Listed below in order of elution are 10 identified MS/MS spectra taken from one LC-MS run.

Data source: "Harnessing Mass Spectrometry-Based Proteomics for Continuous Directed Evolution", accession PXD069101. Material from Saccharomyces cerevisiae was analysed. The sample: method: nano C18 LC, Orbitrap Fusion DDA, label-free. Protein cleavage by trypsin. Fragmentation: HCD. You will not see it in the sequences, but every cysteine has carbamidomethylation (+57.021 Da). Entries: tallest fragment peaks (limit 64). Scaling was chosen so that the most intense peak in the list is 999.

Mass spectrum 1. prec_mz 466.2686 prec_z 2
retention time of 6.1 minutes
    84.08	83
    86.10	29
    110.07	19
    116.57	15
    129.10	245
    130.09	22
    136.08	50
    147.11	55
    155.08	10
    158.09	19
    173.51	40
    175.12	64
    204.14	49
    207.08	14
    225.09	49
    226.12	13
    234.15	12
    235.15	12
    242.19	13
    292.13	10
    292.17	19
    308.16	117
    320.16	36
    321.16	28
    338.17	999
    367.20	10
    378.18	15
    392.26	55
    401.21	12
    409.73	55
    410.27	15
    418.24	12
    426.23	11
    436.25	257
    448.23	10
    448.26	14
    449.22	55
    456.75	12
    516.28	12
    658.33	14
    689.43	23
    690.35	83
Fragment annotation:
* 84.08 = imm K-NH3
* 86.10 = imm L/I
* 129.10 = y1-H2O
* 130.09 = y1-NH3
* 147.11 = y1
* 234.15 = y2
* 242.19 = b2
* 308.16 = y7-H2O 2+
* 401.21 = y9-NH3 2+
* 409.73 = y9 2+
* 690.35 = y8
Best match: IKGGAEAASK (0.90)
Precursor neutral mass: 930.523 Da

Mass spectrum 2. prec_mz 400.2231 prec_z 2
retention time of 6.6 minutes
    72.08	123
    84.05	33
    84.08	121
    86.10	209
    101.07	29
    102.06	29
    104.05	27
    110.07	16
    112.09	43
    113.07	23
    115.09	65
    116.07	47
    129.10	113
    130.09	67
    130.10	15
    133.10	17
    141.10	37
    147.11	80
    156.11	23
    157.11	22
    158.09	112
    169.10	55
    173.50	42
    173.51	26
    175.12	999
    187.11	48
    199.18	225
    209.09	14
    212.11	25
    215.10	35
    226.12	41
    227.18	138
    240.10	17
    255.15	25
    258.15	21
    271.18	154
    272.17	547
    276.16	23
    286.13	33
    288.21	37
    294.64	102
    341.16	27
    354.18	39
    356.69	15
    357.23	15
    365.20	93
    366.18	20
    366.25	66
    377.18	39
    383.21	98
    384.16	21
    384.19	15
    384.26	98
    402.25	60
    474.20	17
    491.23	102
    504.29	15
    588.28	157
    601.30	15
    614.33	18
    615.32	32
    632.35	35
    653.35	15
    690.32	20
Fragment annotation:
* 72.08 = imm V
* 84.05 = imm E-H2O
* 84.08 = imm K-NH3
* 101.07 = imm Q
* 102.06 = imm E
* 129.10 = y1-H2O
* 130.09 = y1-NH3
* 141.10 = a2
* 147.11 = y1
* 169.10 = b2
* 258.15 = y2-H2O
* 276.16 = y2
Best match: APQQVEK (0.85); none of these (0.15)
Precursor neutral mass: 798.432 Da

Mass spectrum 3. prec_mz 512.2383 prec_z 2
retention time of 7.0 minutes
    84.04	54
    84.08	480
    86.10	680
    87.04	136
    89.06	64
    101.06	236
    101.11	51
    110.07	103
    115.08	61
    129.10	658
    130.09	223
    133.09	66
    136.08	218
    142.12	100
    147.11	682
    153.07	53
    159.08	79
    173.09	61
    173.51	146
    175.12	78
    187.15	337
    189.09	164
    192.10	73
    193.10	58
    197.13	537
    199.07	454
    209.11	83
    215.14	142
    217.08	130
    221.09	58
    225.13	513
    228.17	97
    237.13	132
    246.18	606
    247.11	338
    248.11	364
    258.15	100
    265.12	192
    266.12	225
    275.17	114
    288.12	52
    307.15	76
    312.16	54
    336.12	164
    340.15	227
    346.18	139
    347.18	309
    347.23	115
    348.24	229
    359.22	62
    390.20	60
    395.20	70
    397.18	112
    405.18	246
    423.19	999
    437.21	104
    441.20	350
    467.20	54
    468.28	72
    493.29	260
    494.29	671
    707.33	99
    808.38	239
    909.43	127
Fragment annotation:
* 84.04 = imm E-H2O
* 84.08 = imm K-NH3
* 86.10 = imm L/I
* 101.11 = a1
* 129.10 = y1-H2O
* 130.09 = y1-NH3
* 147.11 = y1
* 307.15 = y2
Best match: KDCEAICK (0.90)
Precursor neutral mass: 1022.462 Da

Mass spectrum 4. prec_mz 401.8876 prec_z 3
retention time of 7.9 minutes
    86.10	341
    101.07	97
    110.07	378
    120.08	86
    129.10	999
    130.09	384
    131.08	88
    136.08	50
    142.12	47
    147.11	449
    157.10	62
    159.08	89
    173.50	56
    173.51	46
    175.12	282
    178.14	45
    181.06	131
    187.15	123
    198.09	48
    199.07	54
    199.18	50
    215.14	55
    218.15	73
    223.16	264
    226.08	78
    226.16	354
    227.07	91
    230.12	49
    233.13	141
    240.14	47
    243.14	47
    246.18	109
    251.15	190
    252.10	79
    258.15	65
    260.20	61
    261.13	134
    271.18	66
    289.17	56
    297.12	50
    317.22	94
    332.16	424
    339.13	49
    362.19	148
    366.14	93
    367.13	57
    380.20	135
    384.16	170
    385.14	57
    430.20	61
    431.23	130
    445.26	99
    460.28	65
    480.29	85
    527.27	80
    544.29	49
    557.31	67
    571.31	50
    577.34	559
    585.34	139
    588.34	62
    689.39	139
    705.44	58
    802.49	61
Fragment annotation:
* 101.07 = a1
* 129.10 = y1-H2O
* 130.09 = y1-NH3
* 136.08 = imm Y
* 147.11 = y1
* 226.08 = b2-H2O
* 227.07 = b2-NH3
* 246.18 = y2
* 289.17 = y5 2+
* 297.12 = b3-H2O
* 317.22 = y3
* 332.16 = internal PYA
* 384.16 = b4-H2O
* 385.14 = b4-NH3
* 431.23 = internal PYAV
* 445.26 = y8 2+
* 480.29 = y4
* 557.31 = internal PKPYA
* 577.34 = y5
* 705.44 = y6
* 802.49 = y7
Best match: QDASPKPYAVK (0.99)
Precursor neutral mass: 1202.641 Da

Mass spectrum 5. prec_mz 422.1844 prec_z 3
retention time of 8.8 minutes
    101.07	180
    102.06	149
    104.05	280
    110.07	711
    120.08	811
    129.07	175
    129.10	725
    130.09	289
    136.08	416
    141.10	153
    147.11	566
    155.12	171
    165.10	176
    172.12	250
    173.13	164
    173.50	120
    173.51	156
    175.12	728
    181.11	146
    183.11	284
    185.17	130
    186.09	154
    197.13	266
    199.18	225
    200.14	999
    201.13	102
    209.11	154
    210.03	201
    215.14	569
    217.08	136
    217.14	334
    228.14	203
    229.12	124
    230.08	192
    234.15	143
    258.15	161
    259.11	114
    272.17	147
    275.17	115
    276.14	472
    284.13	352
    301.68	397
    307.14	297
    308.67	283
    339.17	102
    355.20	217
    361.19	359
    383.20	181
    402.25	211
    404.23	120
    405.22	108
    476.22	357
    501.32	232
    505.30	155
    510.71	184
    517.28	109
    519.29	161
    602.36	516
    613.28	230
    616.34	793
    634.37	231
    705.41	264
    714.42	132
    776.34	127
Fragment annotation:
* 102.06 = imm E
* 104.05 = imm M
* 110.07 = imm H
* 136.08 = imm Y
* 175.12 = y1
* 217.14 = a2
* 307.14 = y5 2+
* 361.19 = y3
* 476.22 = y4
* 510.71 = y8 2+
* 613.28 = y5
* 776.34 = y6
Best match: MIDEYHDGER (0.99)
Precursor neutral mass: 1263.531 Da

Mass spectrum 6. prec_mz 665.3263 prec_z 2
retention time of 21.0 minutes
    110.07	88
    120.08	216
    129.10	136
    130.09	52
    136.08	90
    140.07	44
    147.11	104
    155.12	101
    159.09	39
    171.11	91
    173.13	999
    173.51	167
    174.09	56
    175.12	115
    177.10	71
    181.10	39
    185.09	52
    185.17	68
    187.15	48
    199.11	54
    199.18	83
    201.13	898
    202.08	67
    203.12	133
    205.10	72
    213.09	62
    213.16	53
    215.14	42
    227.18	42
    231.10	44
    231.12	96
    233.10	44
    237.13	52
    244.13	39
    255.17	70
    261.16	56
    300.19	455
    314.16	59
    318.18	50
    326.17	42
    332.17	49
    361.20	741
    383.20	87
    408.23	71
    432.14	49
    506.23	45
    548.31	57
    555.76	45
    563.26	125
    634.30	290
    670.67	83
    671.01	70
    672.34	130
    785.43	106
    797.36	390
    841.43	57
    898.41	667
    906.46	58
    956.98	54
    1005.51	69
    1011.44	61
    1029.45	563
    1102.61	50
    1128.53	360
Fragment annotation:
* 120.08 = imm F
* 129.10 = y1-H2O
* 130.09 = y1-NH3
* 136.08 = imm Y
* 147.11 = y1
* 174.09 = a2
* 202.08 = b2
* 244.13 = y2-NH3
* 261.16 = y2
* 408.23 = y3
* 432.14 = b4
* 672.34 = y5
* 785.43 = y6
Best match: NSDDLITYFNK (0.90)
Precursor neutral mass: 1328.638 Da

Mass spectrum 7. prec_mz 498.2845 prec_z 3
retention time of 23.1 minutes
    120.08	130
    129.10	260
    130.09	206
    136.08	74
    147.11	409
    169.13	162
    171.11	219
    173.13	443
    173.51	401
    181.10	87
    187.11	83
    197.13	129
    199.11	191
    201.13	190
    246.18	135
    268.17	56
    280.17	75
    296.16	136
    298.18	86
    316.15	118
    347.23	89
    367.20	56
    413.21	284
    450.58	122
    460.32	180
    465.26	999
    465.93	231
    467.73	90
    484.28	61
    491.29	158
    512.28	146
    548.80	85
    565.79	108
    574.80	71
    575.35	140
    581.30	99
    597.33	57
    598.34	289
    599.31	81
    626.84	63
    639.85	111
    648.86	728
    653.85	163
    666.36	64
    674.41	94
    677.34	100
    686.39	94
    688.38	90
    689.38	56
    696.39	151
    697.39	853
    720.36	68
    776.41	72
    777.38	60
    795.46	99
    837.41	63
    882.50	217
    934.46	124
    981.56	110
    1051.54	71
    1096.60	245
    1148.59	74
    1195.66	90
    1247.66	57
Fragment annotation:
* 129.10 = y1-H2O
* 130.09 = y1-NH3
* 136.08 = imm Y
* 147.11 = y1
* 173.13 = y3 2+
* 201.13 = b2
* 246.18 = y2
* 720.36 = b6
* 1148.59 = b10
* 1247.66 = b11
Best match: SINLYELLSDVVK (0.90)
Precursor neutral mass: 1491.832 Da

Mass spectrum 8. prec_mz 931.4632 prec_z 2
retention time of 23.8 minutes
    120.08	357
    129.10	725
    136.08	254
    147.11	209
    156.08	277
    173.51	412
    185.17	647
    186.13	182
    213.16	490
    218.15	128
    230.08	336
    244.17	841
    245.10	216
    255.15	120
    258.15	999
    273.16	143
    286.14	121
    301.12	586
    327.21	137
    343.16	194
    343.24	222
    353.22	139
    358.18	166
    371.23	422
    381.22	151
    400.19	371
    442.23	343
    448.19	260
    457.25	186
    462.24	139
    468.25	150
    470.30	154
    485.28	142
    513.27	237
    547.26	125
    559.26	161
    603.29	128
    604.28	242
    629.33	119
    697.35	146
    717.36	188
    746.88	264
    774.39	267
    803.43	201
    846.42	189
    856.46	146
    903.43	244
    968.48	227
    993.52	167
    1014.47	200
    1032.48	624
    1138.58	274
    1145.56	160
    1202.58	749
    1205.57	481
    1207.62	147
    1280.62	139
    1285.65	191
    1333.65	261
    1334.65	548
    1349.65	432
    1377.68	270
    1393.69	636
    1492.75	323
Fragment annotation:
* 120.08 = imm F
* 129.10 = y1-H2O
* 136.08 = imm Y
* 147.11 = y1
* 244.17 = y2
* 343.24 = y3
* 846.42 = b8
* 1280.62 = y10
* 1377.68 = y11
Best match: (pyro)-QTSGKPTYSFEYFVPK (0.90)
Precursor neutral mass: 1860.912 Da

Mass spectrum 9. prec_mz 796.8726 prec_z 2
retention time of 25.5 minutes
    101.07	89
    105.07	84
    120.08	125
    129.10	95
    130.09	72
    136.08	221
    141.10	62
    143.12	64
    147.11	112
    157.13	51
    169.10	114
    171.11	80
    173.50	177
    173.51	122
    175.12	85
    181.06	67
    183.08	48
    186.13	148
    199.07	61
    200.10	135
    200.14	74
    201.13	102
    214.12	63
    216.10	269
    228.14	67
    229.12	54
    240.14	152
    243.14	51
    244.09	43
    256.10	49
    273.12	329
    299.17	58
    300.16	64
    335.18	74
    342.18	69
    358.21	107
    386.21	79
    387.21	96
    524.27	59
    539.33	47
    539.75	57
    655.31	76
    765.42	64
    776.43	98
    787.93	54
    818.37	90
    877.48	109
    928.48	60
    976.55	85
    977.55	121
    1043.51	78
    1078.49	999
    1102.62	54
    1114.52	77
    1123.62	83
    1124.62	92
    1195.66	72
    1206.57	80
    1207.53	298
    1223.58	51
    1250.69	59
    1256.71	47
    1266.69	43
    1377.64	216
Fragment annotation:
* 101.07 = imm Q
* 120.08 = imm F
* 136.08 = imm Y
* 143.12 = internal GL-CO
* 171.11 = internal GL
* 175.12 = y1
* 199.07 = b2-NH3
* 216.10 = b2
* 243.14 = internal LE
* 256.10 = b3-NH3
* 273.12 = b3
* 299.17 = internal QGL
* 300.16 = internal GLE
* 358.21 = a4
* 386.21 = b4
* 524.27 = y4
* 539.75 = y8 2+
* 655.31 = y5
* 818.37 = y6
* 1078.49 = y8
* 1207.53 = y9
* 1377.64 = y11
Best match: SQGLEPYYMFMAR (0.99)
Precursor neutral mass: 1591.731 Da

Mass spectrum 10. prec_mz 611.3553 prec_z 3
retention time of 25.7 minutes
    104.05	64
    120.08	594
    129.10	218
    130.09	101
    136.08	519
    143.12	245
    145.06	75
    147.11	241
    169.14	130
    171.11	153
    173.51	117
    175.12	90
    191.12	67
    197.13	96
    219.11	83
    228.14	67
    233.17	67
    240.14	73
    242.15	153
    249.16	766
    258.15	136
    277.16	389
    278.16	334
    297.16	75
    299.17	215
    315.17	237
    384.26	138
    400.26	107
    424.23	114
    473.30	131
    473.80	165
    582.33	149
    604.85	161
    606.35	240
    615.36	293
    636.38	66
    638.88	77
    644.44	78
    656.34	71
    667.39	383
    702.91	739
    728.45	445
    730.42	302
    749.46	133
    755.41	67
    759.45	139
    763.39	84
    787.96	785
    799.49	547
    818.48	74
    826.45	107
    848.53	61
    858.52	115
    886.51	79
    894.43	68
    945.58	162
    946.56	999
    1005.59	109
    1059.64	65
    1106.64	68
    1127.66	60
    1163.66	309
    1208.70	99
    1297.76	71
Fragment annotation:
* 104.05 = imm M
* 120.08 = imm F
* 129.10 = y1-H2O
* 130.09 = y1-NH3
* 143.12 = internal GI-CO
* 145.06 = b2
* 147.11 = y1
* 171.11 = internal GI
* 228.14 = internal GIG
* 240.14 = b3-H2O
* 242.15 = internal GIA
* 258.15 = b3
* 278.16 = y2
* 297.16 = b4-H2O
* 299.17 = internal GIAG
* 315.17 = b4
* 582.33 = y10 2+
* 615.36 = y5-H2O
* 638.88 = y11 2+
* 667.39 = y12 2+
* 702.91 = y13 2+
* 730.42 = y6
* 759.45 = y14 2+
* 787.96 = y15 2+
* 858.52 = y7
* 1005.59 = y8
* 1106.64 = y9
* 1163.66 = y10
Best match: SGIGIAGIGTFKPELIMK (0.99)
Precursor neutral mass: 1831.044 Da